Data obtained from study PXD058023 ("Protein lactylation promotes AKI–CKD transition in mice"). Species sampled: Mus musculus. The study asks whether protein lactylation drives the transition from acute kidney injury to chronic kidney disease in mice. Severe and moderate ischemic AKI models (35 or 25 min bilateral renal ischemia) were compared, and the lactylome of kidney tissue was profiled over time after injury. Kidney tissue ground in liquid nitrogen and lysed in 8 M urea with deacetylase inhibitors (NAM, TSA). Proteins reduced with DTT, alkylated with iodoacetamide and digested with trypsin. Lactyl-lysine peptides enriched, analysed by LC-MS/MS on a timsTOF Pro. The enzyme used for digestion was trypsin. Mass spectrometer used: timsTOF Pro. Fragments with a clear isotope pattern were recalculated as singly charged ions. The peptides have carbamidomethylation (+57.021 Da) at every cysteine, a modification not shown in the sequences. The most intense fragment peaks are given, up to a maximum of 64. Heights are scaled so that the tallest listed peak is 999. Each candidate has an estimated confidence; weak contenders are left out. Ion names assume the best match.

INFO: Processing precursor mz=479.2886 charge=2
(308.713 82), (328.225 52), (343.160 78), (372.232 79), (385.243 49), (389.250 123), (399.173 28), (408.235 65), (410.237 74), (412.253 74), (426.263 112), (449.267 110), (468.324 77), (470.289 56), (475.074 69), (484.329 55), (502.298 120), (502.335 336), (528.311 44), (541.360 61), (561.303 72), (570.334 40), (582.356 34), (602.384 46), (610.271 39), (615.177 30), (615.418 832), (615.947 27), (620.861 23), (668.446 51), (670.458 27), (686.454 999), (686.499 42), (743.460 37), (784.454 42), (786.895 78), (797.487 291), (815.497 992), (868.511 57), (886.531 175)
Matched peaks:
389.250	y2
502.335	y3
615.418	y4
686.454	y5
815.497	y6
886.531	y7
343.160	b4
797.487	y6-H2O
Proposed peptide: AAEAILK(hib)R [leaning]; else AAEALLK(hib)R [doubtful]
The I/L forms fit the peaks equally well.
Measured neutral mass: 956.563 Da